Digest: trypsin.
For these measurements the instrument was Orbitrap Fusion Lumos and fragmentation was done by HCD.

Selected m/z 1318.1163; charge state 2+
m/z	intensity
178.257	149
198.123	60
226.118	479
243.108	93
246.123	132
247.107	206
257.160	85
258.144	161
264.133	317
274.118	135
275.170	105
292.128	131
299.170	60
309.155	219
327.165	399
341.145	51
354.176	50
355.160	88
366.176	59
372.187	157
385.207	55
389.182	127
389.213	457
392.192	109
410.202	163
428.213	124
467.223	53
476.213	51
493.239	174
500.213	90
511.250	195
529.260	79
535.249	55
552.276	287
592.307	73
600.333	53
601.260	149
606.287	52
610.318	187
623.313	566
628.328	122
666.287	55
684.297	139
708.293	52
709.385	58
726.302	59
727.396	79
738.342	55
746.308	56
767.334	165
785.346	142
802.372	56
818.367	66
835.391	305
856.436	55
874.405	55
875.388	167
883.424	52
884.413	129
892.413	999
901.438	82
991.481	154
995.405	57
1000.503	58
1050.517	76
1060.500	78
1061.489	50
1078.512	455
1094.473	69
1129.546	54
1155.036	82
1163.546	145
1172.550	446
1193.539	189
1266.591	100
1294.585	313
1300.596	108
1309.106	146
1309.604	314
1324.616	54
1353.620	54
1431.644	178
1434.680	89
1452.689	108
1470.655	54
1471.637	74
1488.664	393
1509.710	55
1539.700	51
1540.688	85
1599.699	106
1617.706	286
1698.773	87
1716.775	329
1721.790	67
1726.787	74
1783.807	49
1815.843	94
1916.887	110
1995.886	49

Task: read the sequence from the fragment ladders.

Given a precursor m/z of 1318.1163 and a charge of 2+, the neutral mass equals 2634.218 Da.

Stepping through the y ions from the C-terminus, beginning from water plus a proton (19.018):
y2 275.170: +256.152 = tentatively K + Q, order unknown
y3 389.213: +114.043 = N
y4 552.276: +163.063 = Y
y5 623.313: +71.037 = A
y6 738.342: +115.029 = D
y7 835.391: +97.049 = P
y8 892.413: +57.022 = G
y9 991.481: +99.068 = V
y10 1078.512: +87.031 = S
y11 1193.539: +115.027 = D
y12 1294.585: +101.046 = T
y13 1431.644: +137.059 = H
y14 1488.664: +57.020 = G
y15 1617.706: +129.042 = E
y16 1716.775: +99.069 = V
y17 1815.843: +99.068 = V
y18 1916.887: +101.044 = T
From the last y ion to the whole peptide (MH+): 718.34 = a gap, not read here

b series, reading in from the N-terminus, initial value a proton (1.007):
b2 292.128: +291.121 = tentatively Q + Y, order unknown
b3 389.182: +97.054 = P

From b 389.182, y 1916.887 and the neutral mass: 330.16 = a gap, not read here

Combined: [gap 291.121]P[gap 330.16]TVVEGHTDSVGPDAYN[gap 256.152]. These steps give only the mass of each gap.

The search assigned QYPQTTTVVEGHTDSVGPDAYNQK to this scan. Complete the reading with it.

291.121 Da is QY, whose residues add up to 291.122.
330.16 Da is QTT, whose residues add up to 330.154.
256.152 Da is QK, whose residues add up to 256.154.
The whole peptide comes to 2634.220 Da, against 2634.218 measured.

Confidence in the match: almost certain
What each peak is: y2 +QK at 275.170; y3 +N at 389.213; y4 +Y at 552.276; y5 +A at 623.313; y6 +D at 738.342; y7 +P at 835.391; y8 +G at 892.413; y9 +V at 991.481; y10 +S at 1078.512; y11 +D at 1193.539; y12 +T at 1294.585; y13 +H at 1431.644; y14 +G at 1488.664; y15 +E at 1617.706; y16 +V at 1716.775; y17 +V at 1815.843; y18 +T at 1916.887; y22^2+ at 1172.550; b2 +QY at 292.128; b3 +P at 389.182; y2-H2O at 257.160; y2-NH3 at 258.144; y3-NH3 at 372.187; y4-NH3 at 535.249; y5-NH3 at 606.287; y7-NH3 at 818.367; y8-H2O at 874.405; y8-NH3 at 875.388; y10-H2O at 1060.500; y10-NH3 at 1061.489; y14-H2O at 1470.655; y14-NH3 at 1471.637; y15-H2O at 1599.699; y16-H2O at 1698.773; y22-H2O^2+ at 1163.546; b2-H2O at 274.118; b4-NH3 at 500.213; b5-NH3 at 601.260; b7-H2O at 802.372; b8-H2O at 901.438; b9-H2O at 1000.503; b10-H2O at 1129.546; b12-NH3 at 1324.616; b14-H2O at 1539.700; b14-NH3 at 1540.688; b16-NH3 at 1726.787; b17-NH3 at 1783.807; b19-NH3 at 1995.886; a2 at 264.133; precursor-H2O^2+ at 1309.106; precursor-NH3^2+ at 1309.604; int PQ-CO at 198.123; int PQ at 226.118; int NQ at 243.108; int PQT-H2O at 309.155; int PQT at 327.165; int GPDA at 341.145; int VVEG at 385.207; int PQTT at 428.213; int PQTTT at 529.260; int PQTTTV at 628.328